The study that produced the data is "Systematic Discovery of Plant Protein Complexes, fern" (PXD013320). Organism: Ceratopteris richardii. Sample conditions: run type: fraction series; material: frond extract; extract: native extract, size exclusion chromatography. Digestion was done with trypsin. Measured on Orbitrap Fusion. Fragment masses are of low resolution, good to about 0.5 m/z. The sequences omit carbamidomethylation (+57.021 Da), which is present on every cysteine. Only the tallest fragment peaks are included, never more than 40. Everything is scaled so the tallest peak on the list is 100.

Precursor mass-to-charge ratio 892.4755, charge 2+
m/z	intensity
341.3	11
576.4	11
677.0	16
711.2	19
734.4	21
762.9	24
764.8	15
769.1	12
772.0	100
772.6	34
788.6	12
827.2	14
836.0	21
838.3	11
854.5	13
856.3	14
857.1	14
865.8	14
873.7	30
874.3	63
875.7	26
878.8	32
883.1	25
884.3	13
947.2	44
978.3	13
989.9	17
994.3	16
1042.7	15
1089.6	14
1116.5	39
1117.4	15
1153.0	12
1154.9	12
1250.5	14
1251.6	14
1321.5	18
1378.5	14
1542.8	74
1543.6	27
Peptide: IKPETVAEEQEELIR - low, 60%
Neutral mass: 1782.936 Da
Assigned peaks:
772.0: y13^2
836.0: y14^2
1116.5: y9
1117.4: y9 iso1
1542.8: y13
1543.6: y13 iso1